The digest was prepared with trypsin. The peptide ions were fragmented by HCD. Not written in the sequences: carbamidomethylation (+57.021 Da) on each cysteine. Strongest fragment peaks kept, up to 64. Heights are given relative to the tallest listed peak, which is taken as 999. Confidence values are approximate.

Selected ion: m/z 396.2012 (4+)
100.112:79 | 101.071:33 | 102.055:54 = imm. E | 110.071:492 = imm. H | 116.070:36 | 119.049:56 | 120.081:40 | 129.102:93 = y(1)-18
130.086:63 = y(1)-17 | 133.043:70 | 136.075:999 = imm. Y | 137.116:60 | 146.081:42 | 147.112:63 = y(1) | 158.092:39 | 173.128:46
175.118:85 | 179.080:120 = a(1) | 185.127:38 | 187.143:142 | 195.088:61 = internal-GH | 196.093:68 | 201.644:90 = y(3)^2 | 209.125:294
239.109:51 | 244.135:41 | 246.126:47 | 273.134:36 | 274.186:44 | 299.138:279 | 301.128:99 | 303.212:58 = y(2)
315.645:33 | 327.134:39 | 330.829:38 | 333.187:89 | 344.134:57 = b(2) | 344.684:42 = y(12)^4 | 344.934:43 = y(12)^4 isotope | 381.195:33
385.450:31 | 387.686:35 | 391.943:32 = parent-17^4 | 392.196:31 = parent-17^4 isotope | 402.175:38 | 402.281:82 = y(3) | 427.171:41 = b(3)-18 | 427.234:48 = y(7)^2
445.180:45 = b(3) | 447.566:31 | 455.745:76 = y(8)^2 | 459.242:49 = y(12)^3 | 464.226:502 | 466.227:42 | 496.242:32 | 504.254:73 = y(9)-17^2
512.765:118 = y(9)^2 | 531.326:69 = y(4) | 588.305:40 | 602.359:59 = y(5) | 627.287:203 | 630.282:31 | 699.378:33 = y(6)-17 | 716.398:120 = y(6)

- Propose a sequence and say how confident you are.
  (carb)-YHTINGHNAEVRK
ID confidence: 0.99